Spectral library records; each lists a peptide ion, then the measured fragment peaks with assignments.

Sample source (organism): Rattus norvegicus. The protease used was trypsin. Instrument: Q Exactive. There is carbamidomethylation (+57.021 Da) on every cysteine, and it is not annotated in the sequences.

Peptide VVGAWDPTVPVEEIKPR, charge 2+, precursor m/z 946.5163
159.0908 24 immonium W
171.1484 22 a2
175.1184 10 y1
181.0979 10
199.1426 16 b2
228.1357 11 internal VGA
246.1564 17
256.1646 40 b3
272.1722 17 y2
280.1658 9
285.0869 8
299.2079 19 a4
302.1120 25 internal WD
315.1424 11 internal GAW
327.2022 25 b4
353.1099 8
414.2138 11 internal VGAW
430.1701 21 internal GAWD
489.2441 11
513.3558 8 y4
523.2159 8
529.2408 16
604.2599 9
628.3069 15 b6
632.8744 6 y11²⁺
642.3935 8 y5
967.5627 99 y8
1122.5448 10
1123.5367 11
1167.6708 9 y10
1237.5840 13
1238.5774 18
1264.7079 100 y11
1265.7299 85
1350.6506 13
1351.6340 14
1379.7449 27 y12
1565.8348 12 y13
Probability correct: 99%

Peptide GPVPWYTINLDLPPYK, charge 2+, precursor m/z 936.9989
120.0806 16
125.0708 17
127.0864 22 a2
129.1025 9 y1-H2O
136.0751 22 immonium Y
147.1131 9 y1
155.0812 53 b2
159.0909 14 immonium W
169.0978 11
169.1335 15 internal PV-CO
175.1188 16
197.1295 10 internal PV
201.1225 8
226.1547 9 a3
236.1404 9 b3-H2O
244.1281 9
254.1500 8 b3
256.1454 35 internal PW-CO
272.1718 9
284.1411 58 internal PW
376.1842 10
407.2287 14 y3
447.2081 16
504.2859 100 y4
530.2473 9
548.2542 10 internal PWYT
617.3690 22 y5
643.3482 9
730.3848 14
732.3884 7 y6
795.3740 8
959.5323 10 y8
1003.4828 8
1008.4774 8
1039.4337 8
1072.6035 8 y9
1173.6603 15 y10
1235.5609 27
1336.7407 18 y11
1620.8496 9
Probability correct: 99%

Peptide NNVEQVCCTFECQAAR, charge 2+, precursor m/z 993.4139
175.1185 17 y1
184.0725 9
212.0679 19 b2-NH3
229.0935 100 b2
246.1568 10 y2
258.1095 8 internal EQ
283.1383 10
311.1362 17 b3-NH3
317.1909 11 y3
328.1588 54 b3
357.1747 12 internal VEQ
440.1760 10 b4-NH3
457.2072 18 b4
585.2615 7 b5
605.2791 24 y5
734.3277 18 y6
881.3875 17 y7
982.4382 16 y8
983.4598 9
1142.4581 21 y9
1143.4839 14
1161.6002 7
1302.4860 63 y10
1303.5123 57
1304.4919 19
1401.5908 32 y11
1512.6188 7 y12-NH3
1529.6063 21 y12
1531.6577 8
1658.6996 24 y13
1659.6663 25
1660.7045 13
Probability correct: 99%